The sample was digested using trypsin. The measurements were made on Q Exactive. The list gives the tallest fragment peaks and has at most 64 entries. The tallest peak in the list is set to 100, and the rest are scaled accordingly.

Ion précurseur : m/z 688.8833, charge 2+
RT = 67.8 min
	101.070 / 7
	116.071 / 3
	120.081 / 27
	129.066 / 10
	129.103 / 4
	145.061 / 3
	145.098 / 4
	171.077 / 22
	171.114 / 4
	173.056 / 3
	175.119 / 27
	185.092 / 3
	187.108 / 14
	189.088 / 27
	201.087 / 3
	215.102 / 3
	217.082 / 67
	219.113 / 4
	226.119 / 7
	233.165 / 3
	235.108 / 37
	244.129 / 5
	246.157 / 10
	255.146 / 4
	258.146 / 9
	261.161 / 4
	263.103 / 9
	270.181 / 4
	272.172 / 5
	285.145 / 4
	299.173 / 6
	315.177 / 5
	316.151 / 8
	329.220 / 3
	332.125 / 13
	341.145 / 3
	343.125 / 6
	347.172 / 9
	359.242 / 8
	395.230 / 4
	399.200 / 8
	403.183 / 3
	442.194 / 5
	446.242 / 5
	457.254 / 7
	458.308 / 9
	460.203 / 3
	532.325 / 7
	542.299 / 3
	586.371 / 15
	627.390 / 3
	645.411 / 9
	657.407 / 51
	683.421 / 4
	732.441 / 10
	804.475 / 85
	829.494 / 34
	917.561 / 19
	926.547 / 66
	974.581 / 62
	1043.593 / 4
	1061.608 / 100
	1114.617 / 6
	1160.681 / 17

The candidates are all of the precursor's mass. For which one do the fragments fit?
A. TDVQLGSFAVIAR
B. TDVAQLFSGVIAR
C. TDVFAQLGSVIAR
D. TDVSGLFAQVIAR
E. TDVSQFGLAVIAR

Answer: D
The number of matched b and y ions is 8 for A, 8 for B, 8 for C, 15 for D and 10 for E.

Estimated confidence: 0.99
Fragment ions:
101.070 imm. Q
120.081 imm. F
145.061 internal-SG
171.114 internal-GL
175.119 y(1)
187.108 internal-VS
189.088 a(2)
215.102 internal-DV
217.082 b(2)
219.113 internal-FA
226.119 internal-VSG-H2O
233.165 internal-LF-CO
244.129 internal-VSG
246.157 y(2)
258.146 internal-SGL
261.161 internal-LF
299.173 internal-AQV
316.151 b(3)
347.172 internal-FAQ
359.242 y(3)
403.183 b(4)
442.194 b(5)-H2O
446.242 internal-FAQV
458.308 y(4)
460.203 b(5)
586.371 y(5)
657.407 y(6)
804.475 y(7)
917.561 y(8)
974.581 y(9)
1043.593 y(10)-H2O
1061.608 y(10)
1160.681 y(11)